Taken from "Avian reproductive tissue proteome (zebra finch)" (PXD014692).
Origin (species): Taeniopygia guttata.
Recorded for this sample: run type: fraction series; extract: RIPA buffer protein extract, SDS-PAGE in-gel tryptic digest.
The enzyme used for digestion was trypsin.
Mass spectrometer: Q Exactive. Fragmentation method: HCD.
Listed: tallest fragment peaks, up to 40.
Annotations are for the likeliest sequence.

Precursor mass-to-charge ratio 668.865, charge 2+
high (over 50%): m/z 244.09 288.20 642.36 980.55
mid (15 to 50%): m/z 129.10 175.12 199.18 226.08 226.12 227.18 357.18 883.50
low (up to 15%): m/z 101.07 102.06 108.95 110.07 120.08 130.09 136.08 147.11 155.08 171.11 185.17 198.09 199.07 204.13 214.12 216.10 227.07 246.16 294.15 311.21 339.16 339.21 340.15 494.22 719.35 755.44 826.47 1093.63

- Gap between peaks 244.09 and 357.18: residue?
  Delta = 113.09; match: leucine or isoleucine (L/I) (residue mass 113.08).

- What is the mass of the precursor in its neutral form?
  The calculation (m/z − 1.00728) × 2 returns 1335.715 Da.

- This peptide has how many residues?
  13 residues in total.

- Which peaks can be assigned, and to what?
  980.55  y10
244.09  b2
288.20  y2
642.36  y6
357.18  b3
226.08  b2-18
226.12  internal PGA
175.12  y1
883.50  y9
339.16  b3-18
216.10  a2
101.07  a1
227.07  b2-17
339.21  internal LPGA
155.08  internal PG
755.44  y7
340.15  b3-17
826.47  y8
494.22  b5-17
1093.63  y11

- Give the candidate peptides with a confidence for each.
  #1 QDLPGALPAADIR, 0.99